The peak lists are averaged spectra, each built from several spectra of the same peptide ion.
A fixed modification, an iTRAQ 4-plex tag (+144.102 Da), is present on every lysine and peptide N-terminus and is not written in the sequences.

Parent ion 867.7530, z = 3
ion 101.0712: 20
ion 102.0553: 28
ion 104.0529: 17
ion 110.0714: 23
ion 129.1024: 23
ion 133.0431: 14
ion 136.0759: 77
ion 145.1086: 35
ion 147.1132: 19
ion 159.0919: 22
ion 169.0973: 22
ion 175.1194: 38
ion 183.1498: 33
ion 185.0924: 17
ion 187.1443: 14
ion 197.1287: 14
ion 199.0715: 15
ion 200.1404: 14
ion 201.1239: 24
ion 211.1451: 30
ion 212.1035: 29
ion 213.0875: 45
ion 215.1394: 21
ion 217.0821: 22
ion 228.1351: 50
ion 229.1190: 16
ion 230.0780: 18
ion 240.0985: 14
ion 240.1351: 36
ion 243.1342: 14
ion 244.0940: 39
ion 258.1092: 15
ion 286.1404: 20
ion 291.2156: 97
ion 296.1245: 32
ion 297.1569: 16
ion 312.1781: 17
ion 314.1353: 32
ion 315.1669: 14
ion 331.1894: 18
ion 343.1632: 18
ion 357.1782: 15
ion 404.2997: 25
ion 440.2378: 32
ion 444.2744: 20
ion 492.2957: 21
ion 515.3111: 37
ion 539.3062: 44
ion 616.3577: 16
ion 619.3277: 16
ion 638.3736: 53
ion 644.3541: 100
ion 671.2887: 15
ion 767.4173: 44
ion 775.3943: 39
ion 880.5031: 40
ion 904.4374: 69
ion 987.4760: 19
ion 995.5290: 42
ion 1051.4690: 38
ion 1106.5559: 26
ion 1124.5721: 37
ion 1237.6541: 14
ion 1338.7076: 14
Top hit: WLAEMEM(ox)PDTLEDLEVVQHR
Confidence in the match: almost certain, 99%
Modifications: oxidation on M7; Formula: C110[13C]3H177N28[15N]O37S2; Order not shown by the fragments: P8-D9
Peak annotations: imm(Q) at 101.0712, imm(E) at 102.0553, imm(M) at 104.0529, imm(H) at 110.0714, intact tag at 145.1086, imm(W) at 159.0919, y1 at 175.1194, int PD-CO at 185.0924, int TL-CO at 187.1443, int TL-H2O at 197.1287, int DT-H2O at 199.0715, int VQ-CO at 200.1404, int DL-CO at 201.1239, int PD at 213.0875, int TL at 215.1394, int DT at 217.0821, int VQ at 228.1351, int DL at 229.1190, int LE at 243.1342, int PDT-H2O at 296.1245, y2 at 312.1781, int PDT at 314.1353, b1 at 331.1894, y3 at 440.2378, b2 at 444.2744, b3 at 515.3111, y4 at 539.3062, a4 at 616.3577, y10 2+ at 619.3277, y5 at 638.3736, b4 at 644.3541, int PDTLED at 671.2887, y6 at 767.4173, b5 at 775.3943, y7 at 880.5031, b6 at 904.4374, b7-CH4SO at 987.4760, y8 at 995.5290, b7 at 1051.4690, y9-H2O at 1106.5559, y9 at 1124.5721, y10 at 1237.6541, y11 at 1338.7076

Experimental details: The specimen is from Plasmodium falciparum. Fragmentation | HCD.